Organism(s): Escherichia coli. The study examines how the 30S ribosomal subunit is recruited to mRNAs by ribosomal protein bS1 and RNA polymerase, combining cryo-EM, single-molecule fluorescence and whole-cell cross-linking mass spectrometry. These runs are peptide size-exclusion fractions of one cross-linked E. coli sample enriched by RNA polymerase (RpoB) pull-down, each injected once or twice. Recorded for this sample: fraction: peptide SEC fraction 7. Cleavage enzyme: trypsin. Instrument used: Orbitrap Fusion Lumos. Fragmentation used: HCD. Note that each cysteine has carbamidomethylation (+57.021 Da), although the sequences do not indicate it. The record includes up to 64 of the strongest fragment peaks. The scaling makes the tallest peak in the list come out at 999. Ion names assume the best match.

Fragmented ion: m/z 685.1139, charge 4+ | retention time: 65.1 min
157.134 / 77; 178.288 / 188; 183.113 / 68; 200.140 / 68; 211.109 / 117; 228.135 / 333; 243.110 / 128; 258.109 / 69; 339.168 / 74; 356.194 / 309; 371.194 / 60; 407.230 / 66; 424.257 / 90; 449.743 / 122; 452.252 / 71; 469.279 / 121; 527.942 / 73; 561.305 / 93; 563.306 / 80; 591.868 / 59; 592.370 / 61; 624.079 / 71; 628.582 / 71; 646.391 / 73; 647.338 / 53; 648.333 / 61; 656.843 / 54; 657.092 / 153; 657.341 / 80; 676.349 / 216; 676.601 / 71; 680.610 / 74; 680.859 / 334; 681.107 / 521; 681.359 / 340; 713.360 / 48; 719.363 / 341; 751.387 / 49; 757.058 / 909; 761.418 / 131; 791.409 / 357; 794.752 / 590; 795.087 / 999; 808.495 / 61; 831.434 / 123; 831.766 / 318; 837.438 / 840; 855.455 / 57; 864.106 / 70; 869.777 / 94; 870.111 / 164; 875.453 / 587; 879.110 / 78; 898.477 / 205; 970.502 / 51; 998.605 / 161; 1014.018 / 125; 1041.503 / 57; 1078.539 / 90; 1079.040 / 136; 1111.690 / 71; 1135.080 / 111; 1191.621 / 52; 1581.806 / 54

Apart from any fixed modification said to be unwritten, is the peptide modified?
None.

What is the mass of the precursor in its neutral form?
Result 2736.426 Da; calc: (m/z − 1.00728) × 4.

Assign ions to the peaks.
200.140 = a2, 211.109 = b2-NH3, 228.135 = b2, 243.110 = NQ internal, 339.168 = b3-NH3, 356.194 = b3, 449.743 = y8(2+), 452.252 = b4-NH3, 469.279 = b4, 527.942 = y14(3+), 563.306 = y10(2+), 646.391 = y6, 647.338 = y17(3+), 656.843 = y23(4+), 657.092 = y23(4+) iso1, 657.341 = y23(4+) iso2, 676.349 = y18(3+), 680.610 = p-H2O(4+), 680.859 = p-NH3(4+), 681.107 = p-NH3(4+) iso1, 681.359 = p-NH3(4+) iso2, 719.363 = y19(3+), 757.058 = y20(3+), 761.418 = y7, 791.409 = y14(2+), 794.752 = y21(3+), 795.087 = y21(3+) iso1, 837.438 = y22(3+), 855.455 = y15(2+), 875.453 = y23(3+), 898.477 = y8, 970.502 = y17(2+), 1014.018 = y18(2+), 1078.539 = y19(2+), 1079.040 = y19(2+) iso1, 1135.080 = y20(2+), 1191.621 = y21(2+), 1581.806 = y14

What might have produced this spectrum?
INQLLESTEKPLMDNIHDTLSGLR
Conf.: 99%